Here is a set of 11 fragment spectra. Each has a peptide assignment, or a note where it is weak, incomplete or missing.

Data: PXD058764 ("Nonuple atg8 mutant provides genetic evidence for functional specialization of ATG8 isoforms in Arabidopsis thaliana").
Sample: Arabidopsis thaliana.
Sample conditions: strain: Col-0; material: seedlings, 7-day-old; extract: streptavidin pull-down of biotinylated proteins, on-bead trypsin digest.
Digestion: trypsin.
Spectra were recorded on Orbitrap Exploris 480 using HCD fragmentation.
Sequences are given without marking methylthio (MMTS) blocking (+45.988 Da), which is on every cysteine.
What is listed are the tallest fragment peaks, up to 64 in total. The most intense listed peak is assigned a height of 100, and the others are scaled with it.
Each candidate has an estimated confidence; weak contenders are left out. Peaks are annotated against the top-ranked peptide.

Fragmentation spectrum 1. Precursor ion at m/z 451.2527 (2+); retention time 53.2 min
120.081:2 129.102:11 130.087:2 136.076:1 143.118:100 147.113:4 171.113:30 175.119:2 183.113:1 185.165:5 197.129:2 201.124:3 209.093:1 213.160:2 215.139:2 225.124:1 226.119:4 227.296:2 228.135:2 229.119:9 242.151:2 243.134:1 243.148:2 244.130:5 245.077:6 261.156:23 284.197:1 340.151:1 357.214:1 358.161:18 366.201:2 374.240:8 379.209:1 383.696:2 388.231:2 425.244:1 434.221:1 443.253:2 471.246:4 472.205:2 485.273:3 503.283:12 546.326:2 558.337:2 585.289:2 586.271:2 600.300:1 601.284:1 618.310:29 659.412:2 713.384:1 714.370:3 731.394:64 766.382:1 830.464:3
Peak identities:
147.113: y1 +K
261.156: y2 +N
374.240: y3 +I
503.283: y4 +E
618.310: y5 +D
731.394: y6 +L
366.201: y6 2+
171.113: b2 +VA
284.197: b3 +L
129.102: y1-H2O
130.087: y1-NH3
243.148: y2-H2O
244.130: y2-NH3
357.214: y3-NH3
485.273: y4-H2O
600.300: y5-H2O
601.284: y5-NH3
713.384: y6-H2O
714.370: y6-NH3
143.118: a2
201.124: internal LD-CO
215.139: internal EI-CO
225.124: internal EI-H2O
228.135: internal IN
229.119: internal LD
243.134: internal EI
245.077: internal DE
340.151: internal LDE-H2O
358.161: internal LDE
471.246: internal LDEI
472.205: internal DEIN
Proposed peptide: VALDEINK (prob. 0.95)

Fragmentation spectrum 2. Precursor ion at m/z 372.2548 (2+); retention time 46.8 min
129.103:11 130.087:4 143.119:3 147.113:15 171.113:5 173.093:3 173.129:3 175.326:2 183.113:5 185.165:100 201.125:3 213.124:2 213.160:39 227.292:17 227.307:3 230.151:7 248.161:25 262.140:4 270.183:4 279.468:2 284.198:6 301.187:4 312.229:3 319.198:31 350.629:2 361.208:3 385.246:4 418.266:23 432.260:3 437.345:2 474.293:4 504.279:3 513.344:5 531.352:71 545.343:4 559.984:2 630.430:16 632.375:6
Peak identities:
147.113: y1 +K
248.161: y2 +T
319.198: y3 +A
418.266: y4 +V
531.352: y5 +L
213.160: b2 +LV
129.103: y1-H2O
130.087: y1-NH3
230.151: y2-H2O
301.187: y3-H2O
201.125: y4-NH3 2+
513.344: y5-H2O
185.165: a2
143.119: internal VA-CO
171.113: internal VA
173.093: internal AT
284.198: internal LVA
312.229: internal VLV
385.246: internal LVAT
Proposed peptide: LVLVATK (prob. 0.50) / IVLVATK (prob. 0.50)

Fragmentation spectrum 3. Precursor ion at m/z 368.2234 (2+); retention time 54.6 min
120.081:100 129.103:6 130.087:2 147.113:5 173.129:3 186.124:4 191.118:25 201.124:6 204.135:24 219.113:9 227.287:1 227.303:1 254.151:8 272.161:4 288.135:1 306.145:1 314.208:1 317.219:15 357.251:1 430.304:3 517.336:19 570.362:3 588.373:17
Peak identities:
147.113: y1 +K
204.135: y2 +G
317.219: y3 +I
430.304: y4 +L
517.336: y5 +S
588.373: y6 +A
219.113: b2 +FA
306.145: b3 +S
129.103: y1-H2O
130.087: y1-NH3
186.124: y2-H2O
570.362: y6-H2O
288.135: b3-H2O
191.118: a2
173.129: internal SL-CO
201.124: internal SL
254.151: internal ASL-H2O
272.161: internal ASL
314.208: internal SLI
120.081: Imm-F
Proposed peptide: FASLIGK (prob. 0.95)

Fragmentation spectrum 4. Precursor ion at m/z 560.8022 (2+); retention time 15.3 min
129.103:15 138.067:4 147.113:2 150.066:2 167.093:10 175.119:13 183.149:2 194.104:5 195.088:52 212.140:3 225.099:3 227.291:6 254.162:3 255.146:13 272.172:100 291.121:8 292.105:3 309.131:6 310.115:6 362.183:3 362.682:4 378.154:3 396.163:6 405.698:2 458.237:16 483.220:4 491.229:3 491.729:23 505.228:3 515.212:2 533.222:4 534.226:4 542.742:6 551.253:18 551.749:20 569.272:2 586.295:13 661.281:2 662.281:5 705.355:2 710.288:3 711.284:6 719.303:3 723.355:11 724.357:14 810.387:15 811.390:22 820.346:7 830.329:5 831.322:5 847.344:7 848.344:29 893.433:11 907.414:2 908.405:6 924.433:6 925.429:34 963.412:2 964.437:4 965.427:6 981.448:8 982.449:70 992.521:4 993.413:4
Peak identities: no assignments
Proposed peptide: none found

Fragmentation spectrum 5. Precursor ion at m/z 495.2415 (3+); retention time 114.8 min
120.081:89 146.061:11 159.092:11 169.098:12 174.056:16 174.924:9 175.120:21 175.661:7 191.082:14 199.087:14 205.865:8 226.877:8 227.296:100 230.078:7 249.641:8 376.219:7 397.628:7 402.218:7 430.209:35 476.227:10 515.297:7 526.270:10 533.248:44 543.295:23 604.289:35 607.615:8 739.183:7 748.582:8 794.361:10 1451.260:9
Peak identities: no assignments
Proposed peptide: not identified

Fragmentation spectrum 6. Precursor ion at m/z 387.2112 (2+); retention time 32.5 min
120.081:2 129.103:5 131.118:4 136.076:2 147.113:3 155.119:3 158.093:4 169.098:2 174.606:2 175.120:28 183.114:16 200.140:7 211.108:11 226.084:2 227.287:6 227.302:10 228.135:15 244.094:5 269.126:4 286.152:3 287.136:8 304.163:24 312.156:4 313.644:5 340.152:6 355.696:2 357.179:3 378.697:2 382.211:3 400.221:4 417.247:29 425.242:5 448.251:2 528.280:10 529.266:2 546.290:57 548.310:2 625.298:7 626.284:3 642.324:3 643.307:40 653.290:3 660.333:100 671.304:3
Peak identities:
147.113: y1 +K
417.247: y4 +AAQ
546.290: y5 +E
660.333: y6 +N
228.135: b2 +LN
357.179: b3 +E
129.103: y1-H2O
400.221: y4-NH3
528.280: y5-H2O
529.266: y5-NH3
642.324: y6-H2O
643.307: y6-NH3
211.108: b2-NH3
340.152: b3-NH3
200.140: a2
378.697: precursor-NH3 2+
226.084: internal NE-H2O
244.094: internal NE
Proposed peptide: LNEAAQK (prob. 0.70)

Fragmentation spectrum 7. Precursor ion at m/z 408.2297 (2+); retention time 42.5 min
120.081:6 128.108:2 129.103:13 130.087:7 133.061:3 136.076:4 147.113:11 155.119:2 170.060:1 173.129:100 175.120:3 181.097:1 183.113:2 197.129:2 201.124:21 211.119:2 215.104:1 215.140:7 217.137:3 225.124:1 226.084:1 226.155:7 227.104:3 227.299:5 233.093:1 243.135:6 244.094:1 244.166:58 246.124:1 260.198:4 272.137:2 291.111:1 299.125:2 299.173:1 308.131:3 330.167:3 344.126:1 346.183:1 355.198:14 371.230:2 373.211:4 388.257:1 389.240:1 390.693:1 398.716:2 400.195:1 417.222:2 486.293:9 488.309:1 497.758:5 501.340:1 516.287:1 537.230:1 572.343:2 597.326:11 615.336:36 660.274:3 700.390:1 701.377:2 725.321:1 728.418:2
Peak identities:
147.113: y1 +K
244.166: y2 +P
373.211: y3 +E
486.293: y4 +I
615.336: y5 +E
728.418: y6 +L
201.124: b2 +SL
330.167: b3 +E
129.103: y1-H2O
130.087: y1-NH3
226.155: y2-H2O
355.198: y3-H2O
597.326: y5-H2O
183.113: b2-H2O
173.129: a2
215.140: internal LE-CO
225.124: internal LE-H2O
227.104: internal EP
243.135: internal LE
Proposed peptide: SLEIEPK (prob. 0.95)

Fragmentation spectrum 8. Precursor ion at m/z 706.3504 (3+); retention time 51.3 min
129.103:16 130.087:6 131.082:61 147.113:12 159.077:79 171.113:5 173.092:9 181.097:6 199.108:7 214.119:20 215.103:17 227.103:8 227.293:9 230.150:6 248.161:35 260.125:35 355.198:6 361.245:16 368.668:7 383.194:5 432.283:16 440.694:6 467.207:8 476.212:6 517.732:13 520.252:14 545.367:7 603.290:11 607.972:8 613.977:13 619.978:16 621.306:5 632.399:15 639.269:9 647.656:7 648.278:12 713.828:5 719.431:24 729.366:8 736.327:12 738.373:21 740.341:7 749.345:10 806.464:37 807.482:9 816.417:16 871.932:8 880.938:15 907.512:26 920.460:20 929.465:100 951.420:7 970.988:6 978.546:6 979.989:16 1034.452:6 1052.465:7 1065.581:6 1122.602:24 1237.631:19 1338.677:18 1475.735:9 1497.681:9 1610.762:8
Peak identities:
147.113: y1 +K
929.465: y19 2+
619.978: y19 3+
979.989: y20 2+ +T
159.077: b2 +TG
260.125: b3 +T
129.103: y1-H2O
130.087: y1-NH3
920.460: y19-H2O 2+
970.988: y20-H2O 2+
131.082: a2
Proposed peptide: TGTGTSSDGAGTKTTPTKFSSK (prob. 0.50)

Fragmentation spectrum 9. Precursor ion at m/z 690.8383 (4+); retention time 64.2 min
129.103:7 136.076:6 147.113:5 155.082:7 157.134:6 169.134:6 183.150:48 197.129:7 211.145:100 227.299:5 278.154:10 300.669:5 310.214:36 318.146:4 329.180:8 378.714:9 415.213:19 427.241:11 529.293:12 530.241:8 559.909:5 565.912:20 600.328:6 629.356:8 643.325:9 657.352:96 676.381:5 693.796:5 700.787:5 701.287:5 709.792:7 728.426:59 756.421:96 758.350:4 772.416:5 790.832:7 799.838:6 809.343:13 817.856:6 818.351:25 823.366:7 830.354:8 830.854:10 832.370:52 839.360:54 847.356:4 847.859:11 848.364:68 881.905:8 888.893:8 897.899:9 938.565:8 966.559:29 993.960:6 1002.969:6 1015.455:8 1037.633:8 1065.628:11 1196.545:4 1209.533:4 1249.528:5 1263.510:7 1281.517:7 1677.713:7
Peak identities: no assignments
Proposed peptide: unknown

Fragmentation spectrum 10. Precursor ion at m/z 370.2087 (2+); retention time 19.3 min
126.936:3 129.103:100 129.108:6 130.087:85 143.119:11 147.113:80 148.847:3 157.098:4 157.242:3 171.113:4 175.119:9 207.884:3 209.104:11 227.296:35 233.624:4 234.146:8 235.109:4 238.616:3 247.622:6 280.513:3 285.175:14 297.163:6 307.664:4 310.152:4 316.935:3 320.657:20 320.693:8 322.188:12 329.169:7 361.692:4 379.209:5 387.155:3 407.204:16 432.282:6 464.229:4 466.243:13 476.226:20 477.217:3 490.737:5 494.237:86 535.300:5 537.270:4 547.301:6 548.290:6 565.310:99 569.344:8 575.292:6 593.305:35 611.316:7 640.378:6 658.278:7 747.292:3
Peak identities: no assignments
Proposed peptide: unassigned

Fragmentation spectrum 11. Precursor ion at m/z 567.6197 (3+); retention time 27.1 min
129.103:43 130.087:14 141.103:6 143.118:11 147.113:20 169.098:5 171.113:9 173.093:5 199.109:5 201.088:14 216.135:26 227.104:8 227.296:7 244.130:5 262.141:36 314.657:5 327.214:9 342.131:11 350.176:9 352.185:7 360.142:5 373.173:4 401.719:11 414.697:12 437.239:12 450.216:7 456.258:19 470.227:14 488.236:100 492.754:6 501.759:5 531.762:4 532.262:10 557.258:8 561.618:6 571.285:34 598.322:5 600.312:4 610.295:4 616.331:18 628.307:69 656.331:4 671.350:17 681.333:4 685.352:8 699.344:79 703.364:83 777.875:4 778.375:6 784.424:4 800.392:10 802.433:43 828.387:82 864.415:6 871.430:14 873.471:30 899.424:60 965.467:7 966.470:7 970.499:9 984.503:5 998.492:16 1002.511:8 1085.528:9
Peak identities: no assignments
Proposed peptide: unassigned